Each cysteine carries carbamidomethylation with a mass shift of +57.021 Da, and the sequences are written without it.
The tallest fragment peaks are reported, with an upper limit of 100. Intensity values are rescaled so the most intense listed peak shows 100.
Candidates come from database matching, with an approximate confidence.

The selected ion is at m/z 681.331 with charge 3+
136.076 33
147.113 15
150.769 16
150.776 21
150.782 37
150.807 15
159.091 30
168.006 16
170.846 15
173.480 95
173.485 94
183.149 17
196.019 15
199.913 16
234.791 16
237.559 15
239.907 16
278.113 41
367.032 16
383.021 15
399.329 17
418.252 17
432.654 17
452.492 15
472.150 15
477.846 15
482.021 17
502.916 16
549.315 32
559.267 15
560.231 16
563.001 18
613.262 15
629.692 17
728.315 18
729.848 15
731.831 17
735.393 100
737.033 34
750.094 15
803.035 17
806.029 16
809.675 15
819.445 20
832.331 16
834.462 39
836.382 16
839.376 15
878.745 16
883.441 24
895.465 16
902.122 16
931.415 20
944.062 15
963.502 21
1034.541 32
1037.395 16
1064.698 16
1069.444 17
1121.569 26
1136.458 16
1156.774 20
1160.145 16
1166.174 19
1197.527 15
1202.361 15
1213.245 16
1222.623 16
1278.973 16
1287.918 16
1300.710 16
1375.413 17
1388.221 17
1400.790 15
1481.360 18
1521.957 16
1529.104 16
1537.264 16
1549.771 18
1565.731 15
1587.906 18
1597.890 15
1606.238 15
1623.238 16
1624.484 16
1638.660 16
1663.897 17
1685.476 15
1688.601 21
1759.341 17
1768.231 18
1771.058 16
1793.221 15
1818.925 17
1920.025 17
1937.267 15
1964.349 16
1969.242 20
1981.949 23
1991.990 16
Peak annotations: y4 = 549.315; y5 = 735.393; y6 = 834.462; y7 = 963.502; y8 = 1034.541; y9 = 1121.569; y10 = 1222.623; b2 = 278.113; Imm-Y = 136.076; Imm-W = 159.091
Ranking:
- YNPLSNMTSAEVWNFLR	99%
Molecular formula: C92H136N24O27S | Share of listed intensity explained: 18% | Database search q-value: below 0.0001 | Order not shown by the fragments: Y1-N2, P3-M7, N14-R17

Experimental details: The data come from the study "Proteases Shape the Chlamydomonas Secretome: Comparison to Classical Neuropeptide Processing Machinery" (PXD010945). The sample derives from Chlamydomonas reinhardtii. Conditions of this sample: material: soluble secretome of mating gametes; extract: SDS-PAGE gel slice, tryptic digest. Enzyme used for proteolysis: trypsin. The instrument was Orbitrap Fusion, and the fragmentation method was HCD.